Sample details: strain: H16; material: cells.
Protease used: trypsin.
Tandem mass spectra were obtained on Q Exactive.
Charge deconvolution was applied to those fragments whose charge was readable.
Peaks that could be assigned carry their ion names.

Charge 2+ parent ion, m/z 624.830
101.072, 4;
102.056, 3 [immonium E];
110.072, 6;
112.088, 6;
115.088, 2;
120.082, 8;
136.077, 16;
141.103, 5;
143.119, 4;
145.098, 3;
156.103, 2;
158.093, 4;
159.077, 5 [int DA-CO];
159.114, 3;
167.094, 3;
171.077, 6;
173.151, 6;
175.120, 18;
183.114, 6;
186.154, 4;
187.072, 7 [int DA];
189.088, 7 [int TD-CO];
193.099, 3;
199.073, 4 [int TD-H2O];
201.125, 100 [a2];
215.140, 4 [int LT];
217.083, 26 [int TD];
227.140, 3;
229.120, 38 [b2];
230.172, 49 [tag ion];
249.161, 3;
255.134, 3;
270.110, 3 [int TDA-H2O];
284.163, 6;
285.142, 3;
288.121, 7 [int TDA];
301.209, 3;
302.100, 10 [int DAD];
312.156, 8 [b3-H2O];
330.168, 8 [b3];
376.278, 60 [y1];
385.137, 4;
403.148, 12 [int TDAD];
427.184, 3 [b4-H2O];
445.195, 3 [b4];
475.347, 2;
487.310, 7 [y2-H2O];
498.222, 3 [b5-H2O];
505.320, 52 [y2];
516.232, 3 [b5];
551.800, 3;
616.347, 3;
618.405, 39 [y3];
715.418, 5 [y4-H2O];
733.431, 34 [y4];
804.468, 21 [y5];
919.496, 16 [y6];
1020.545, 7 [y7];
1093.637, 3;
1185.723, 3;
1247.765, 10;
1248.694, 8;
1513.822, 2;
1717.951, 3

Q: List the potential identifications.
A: DLTDADLEK(tmt)
Posterior probability: 0.99

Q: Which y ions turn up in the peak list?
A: y1, y2, y3, y4, y5, y6 and y7.

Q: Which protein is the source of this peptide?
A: Small ribosomal subunit protein uS13 (rpsM, Q0K642), residues 47 to 55.

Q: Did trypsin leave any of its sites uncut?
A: No missed sites.

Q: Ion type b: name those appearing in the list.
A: b2, b3, b4 and b5.